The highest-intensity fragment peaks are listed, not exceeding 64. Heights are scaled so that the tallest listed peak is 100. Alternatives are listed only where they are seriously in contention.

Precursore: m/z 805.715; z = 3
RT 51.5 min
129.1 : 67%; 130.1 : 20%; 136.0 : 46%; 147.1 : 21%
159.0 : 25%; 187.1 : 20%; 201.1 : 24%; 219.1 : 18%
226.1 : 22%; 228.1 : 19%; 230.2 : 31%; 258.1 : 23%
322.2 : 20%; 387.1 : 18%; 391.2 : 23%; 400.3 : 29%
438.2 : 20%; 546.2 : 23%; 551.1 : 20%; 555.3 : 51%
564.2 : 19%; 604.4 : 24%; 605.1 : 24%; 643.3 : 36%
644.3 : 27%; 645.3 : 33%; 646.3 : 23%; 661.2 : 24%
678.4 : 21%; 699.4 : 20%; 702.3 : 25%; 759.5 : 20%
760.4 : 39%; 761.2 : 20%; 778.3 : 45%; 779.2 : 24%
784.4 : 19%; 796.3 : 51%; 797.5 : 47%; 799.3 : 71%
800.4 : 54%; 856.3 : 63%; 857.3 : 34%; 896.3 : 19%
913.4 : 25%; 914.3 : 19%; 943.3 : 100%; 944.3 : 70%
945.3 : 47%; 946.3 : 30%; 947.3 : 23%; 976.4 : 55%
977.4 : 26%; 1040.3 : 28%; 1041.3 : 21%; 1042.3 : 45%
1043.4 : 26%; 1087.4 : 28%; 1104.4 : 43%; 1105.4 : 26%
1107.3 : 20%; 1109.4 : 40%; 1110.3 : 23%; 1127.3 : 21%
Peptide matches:
- EGQHVTGSPFSVM[Oxidation]VSGPGPAD[Carbamidomethyl]ASK: moderate, 70%
Observed mass: 2414.123 Da
Matched peaks:
mz,ion
147.1,y1
645.3,y6
702.3,y7
799.3,y8
400.3,y8++
856.3,y9
943.3,y10
1042.3,y11
187.1,b2
551.1,b5
796.3,b8
1040.3,b10
1127.3,b11
564.2,b11++
129.1,y1-H2O
778.3,b8-H2O
1109.4,b11-H2O
678.4,b13-H2O++
159.0,a2
779.2,b8-H2O iso1
944.3,y10 iso1
1041.3,b10 iso1
1043.4,y11 iso1
1110.3,b11-H2O iso1

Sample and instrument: Taxonomy: Exaiptasia diaphana. Experimental condition: material: host tissue fraction (symbionts removed). The protease here was trypsin. For these measurements the instrument was Orbitrap Fusion Lumos and fragmentation was done by HCD. MS2 resolution: low (0.5 m/z tolerance).